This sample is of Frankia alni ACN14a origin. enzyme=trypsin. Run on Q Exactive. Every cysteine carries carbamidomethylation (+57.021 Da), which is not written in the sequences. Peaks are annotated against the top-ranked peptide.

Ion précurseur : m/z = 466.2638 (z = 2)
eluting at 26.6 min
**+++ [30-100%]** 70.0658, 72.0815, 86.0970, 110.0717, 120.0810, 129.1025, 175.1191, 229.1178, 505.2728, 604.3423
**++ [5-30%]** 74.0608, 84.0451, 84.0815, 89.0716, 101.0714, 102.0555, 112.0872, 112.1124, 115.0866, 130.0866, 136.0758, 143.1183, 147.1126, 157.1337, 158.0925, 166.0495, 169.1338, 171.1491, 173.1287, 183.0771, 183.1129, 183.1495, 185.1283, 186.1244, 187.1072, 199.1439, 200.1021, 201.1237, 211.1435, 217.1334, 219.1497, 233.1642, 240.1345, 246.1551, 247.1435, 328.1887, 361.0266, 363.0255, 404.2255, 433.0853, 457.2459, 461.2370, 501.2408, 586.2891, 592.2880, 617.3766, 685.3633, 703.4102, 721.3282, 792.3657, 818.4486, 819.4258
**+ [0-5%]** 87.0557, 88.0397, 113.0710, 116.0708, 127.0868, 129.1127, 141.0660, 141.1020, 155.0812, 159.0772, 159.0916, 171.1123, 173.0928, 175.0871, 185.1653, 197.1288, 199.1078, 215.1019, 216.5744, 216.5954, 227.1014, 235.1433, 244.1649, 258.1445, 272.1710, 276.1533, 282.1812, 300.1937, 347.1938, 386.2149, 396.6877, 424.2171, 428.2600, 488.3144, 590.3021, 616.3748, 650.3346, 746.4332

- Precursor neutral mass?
  Result 930.513 Da; calc: (m/z − 1.00728) × 2.

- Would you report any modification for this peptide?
  The answer is no.

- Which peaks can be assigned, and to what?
  175.1191 → y(1)
246.1551 → y(2)
404.2255 → y(4)
505.2728 → y(5)
604.3423 → y(6)
703.4102 → y(7)
229.1178 → b(2)
328.1887 → b(3)
158.0925 → y(1)-NH3
386.2149 → y(4)-H2O
201.1237 → a(2)
300.1937 → a(3)
141.0660 → internal TG-H2O
155.0812 → internal TA-H2O
159.0772 → internal TG
171.1491 → internal VV-CO
173.0928 → internal TA
187.1072 → internal DV-CO
199.1439 → internal VV
215.1019 → internal DV
240.1345 → internal VTG-H2O
258.1445 → internal VTG
72.0815 → imm. V
74.0608 → imm. T
86.0970 → imm. L/I
88.0397 → imm. D
112.0872 → imm. R-NH3
129.1127 → imm. R

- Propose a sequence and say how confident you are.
  LDVVTGTAR (high, 99%)